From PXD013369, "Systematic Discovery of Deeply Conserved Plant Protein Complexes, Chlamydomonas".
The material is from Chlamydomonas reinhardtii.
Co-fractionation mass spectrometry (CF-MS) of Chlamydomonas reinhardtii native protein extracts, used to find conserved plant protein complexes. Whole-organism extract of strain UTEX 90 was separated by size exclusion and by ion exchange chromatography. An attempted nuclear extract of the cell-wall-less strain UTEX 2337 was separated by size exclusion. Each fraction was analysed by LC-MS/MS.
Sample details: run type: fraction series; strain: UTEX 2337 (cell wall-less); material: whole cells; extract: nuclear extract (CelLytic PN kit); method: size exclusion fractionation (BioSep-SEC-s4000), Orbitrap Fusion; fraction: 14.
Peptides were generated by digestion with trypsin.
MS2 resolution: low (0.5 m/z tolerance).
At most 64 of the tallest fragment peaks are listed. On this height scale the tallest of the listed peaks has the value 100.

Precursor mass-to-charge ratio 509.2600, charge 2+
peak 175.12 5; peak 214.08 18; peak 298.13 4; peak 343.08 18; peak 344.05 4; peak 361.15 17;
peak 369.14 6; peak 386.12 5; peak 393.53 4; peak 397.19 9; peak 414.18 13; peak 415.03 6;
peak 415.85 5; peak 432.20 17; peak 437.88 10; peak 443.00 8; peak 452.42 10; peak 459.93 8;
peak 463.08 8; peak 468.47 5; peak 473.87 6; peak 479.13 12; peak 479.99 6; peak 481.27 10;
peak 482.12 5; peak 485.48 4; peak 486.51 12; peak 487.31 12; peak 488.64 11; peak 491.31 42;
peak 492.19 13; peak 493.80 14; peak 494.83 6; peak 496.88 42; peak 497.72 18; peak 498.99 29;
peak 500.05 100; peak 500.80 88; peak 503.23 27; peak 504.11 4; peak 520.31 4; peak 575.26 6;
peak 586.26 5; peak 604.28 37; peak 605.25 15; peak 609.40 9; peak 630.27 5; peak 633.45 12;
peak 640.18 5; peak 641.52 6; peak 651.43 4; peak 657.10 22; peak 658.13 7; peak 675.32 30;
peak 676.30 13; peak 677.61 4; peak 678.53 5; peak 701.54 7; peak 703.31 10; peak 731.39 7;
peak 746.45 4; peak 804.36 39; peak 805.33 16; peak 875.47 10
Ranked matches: {"VNEATAAWR": "99%"}
Mods: none; Formula: C44H68N14O14; Monoisotopic mass: 1016.5039 Da; Mass error: +1.5 ppm; Matched intensity: 42%; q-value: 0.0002; Organism: Chlamydomonas reinhardtii; Order not fixed by the main ion series: V1-N2
Explained peaks: y1 at 175.12; y2 at 361.15; y3 at 432.20; y4 at 503.23; y5 at 604.28; y6 at 675.32; y7 at 804.36; b2 at 214.08; b3 at 343.08; b4 at 414.18; b4-NH3 at 397.19; b7-NH3 at 640.18; a4 at 386.12; p-H2O 2+ at 500.05; y4 isotope at 504.11; y5 isotope at 605.25; y6 isotope at 676.30; y7 isotope at 805.33